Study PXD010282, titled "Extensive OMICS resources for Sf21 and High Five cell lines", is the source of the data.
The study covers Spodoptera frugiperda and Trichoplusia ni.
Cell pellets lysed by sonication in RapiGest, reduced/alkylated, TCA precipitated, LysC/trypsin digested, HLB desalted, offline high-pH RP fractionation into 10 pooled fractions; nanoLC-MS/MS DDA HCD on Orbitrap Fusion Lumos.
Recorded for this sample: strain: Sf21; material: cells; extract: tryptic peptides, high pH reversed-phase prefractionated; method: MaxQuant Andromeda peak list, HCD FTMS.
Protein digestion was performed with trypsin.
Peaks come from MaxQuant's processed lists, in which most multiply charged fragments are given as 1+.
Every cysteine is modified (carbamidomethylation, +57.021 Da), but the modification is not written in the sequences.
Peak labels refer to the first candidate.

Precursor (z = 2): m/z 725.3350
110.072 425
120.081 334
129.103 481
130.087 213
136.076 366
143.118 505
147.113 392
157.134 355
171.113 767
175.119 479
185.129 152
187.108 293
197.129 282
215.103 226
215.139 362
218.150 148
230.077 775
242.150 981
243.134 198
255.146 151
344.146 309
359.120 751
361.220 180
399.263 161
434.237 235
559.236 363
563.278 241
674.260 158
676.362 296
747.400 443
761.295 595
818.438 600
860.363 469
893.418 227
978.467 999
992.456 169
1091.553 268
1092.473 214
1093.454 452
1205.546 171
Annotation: 175.12 = y1 +R, 434.24 = y4 +AST, 563.28 = y5 +E, 676.36 = y6 +L, 747.40 = y7 +A, 818.44 = y8 +A, 978.47 = y9 +C, 1091.55 = y10 +L, 230.08 = b2 +ND, 359.12 = b3 +E
Putative peptide: NDELCAALEASTR, 99%
PTMs: only the fixed ones
Calculated mass: 1448.6566 Da
Error: -0.8 ppm
Observed mass: 1448.655 Da